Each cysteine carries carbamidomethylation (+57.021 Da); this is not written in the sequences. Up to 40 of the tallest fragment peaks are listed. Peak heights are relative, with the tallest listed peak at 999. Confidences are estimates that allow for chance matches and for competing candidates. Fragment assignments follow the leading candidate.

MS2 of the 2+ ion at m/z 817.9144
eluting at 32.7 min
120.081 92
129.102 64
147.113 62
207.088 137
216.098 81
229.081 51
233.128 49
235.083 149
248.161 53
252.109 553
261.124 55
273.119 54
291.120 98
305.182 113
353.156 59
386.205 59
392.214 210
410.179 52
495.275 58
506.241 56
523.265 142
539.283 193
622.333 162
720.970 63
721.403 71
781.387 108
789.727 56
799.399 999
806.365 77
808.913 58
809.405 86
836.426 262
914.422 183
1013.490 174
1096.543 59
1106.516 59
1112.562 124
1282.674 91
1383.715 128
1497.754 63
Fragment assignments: 799.40 is y7, 252.11 is b2, 836.43 is b8, 392.21 is y4, 539.28 is y5, 914.42 is y8, 1013.49 is y9, 622.33 is b6, 235.08 is b2-NH3, 523.27 is b5, 1383.72 is y13, 1112.56 is y10, 305.18 is y3, 781.39 is y7-H2O, 120.08 is imm F, 1282.67 is y12, 809.41 is parent-NH3++, 216.10 is int(NT), 721.40 is b7, 129.10 is y1-H2O, 1497.75 is y14, 147.11 is y1, 386.21 is int(NTGL), 353.16 is b3, 1096.54 is b10, 808.91 is parent-H2O++, 506.24 is b5-NH3, 261.12 is int(PY), 273.12 is int(NTG), 248.16 is y2, 410.18 is b4, 233.13 is int(PY-CO)
Potential peptides:
#1 HNTGLVVDPYFSGTK (0.99)
PTMs: none | Calculated mass: 1633.8100 Da | Mass error: +2.6 ppm | Cleavages seen: 13 of 14 | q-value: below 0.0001 | Observed mass: 1633.814 Da

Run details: Proteins were digested with trypsin. Run on Q Exactive HF, fragmented with HCD.